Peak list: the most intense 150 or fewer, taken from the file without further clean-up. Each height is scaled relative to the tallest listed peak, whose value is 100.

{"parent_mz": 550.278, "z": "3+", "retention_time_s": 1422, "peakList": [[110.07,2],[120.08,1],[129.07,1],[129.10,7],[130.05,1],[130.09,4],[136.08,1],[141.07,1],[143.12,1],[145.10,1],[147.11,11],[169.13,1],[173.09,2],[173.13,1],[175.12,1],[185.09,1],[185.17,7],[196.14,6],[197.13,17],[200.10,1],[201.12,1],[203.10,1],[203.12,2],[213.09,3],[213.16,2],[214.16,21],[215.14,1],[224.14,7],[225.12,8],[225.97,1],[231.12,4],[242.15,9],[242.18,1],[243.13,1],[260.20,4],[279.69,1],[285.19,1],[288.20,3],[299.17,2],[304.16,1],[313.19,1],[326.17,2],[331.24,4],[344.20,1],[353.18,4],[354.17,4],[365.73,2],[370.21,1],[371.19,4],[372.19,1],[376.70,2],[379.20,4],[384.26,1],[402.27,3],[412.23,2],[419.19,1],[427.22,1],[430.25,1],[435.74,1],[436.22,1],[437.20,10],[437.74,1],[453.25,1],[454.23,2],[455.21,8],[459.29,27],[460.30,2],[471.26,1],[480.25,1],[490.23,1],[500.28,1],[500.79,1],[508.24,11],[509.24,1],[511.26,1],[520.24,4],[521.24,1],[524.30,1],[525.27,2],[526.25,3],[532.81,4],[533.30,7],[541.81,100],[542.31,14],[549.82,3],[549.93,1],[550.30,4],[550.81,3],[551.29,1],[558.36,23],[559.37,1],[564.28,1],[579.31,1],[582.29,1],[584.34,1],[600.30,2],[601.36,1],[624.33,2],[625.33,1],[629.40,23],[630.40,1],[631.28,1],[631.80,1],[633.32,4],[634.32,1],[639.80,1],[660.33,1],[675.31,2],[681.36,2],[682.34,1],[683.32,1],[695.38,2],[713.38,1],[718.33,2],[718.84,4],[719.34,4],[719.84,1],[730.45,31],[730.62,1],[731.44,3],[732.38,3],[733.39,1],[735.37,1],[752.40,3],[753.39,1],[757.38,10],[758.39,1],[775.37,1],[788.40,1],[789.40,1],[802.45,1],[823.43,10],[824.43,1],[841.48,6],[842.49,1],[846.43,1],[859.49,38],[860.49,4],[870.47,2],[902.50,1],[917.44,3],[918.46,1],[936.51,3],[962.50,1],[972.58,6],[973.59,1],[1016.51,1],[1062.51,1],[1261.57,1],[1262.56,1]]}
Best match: KVDM[+15.9949]GQLEVLSEER
Confidence: 0.90
Other possibilities: none
PTMs: oxidation on M4
Share of listed intensity explained: 5%
Measured neutral mass: 1647.812 Da
Stretches of unproven order: K1-D3, G5-Q6, S11-E12
Fragment ions:
mz,ion
175.12,y(1)
304.16,y(2)
326.17,b(3)-NH3
436.22,y(11) 3+
490.23,b(4)
520.24,y(4)
521.24,y(4) 13C
600.30,b(11)-NH3 2+
633.32,y(5)
634.32,y(5) 13C
675.31,b(6)
732.38,y(6)
733.39,y(6) 13C
788.40,b(7)
917.44,b(8)
1016.51,b(9)

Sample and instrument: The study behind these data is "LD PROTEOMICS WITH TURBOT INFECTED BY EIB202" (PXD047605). In terms of species, the sample is from Scophthalmus maximus. Conditions of this sample: material: liver lipid droplets; time: 48 hours post-injection; treatment: PBS injection (control). Protease for the digest: trypsin. Mass spectrometer: Q Exactive HF. Fragmentation method: HCD.